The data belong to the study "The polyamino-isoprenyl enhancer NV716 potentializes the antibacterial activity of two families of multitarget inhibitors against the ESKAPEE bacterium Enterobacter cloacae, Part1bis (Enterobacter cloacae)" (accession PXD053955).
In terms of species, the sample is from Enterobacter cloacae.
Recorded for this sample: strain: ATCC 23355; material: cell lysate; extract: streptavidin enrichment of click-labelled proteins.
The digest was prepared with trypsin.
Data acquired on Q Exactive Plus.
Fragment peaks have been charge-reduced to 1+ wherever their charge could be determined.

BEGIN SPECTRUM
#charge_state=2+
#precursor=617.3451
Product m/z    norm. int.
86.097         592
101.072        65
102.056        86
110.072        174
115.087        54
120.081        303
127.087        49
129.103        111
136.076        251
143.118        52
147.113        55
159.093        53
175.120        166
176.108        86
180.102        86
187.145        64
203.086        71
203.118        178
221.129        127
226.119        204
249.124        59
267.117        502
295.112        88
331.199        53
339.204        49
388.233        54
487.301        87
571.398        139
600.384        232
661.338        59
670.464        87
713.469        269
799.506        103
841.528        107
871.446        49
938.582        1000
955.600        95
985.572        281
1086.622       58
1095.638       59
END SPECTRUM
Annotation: Imm-L/I = 86.097, Imm-E = 102.056, Imm-F = 120.081, y1 = 175.120, a2 = 221.129, b2 = 249.124, y5 = 571.398, y6 = 670.464, y7 = 799.506, y9 = 985.572, y10 = 1086.622
Candidates:
* FTGEEVALVLR	confident
Mods: none; Formula: C56H92N14O17; Calculated mass: 1232.6765 Da; Precursor error: -0.7 ppm; Explained intensity: 32%; Organism: Enterobacter cloacae; Order not shown by the fragments: G3-E4, A7-L10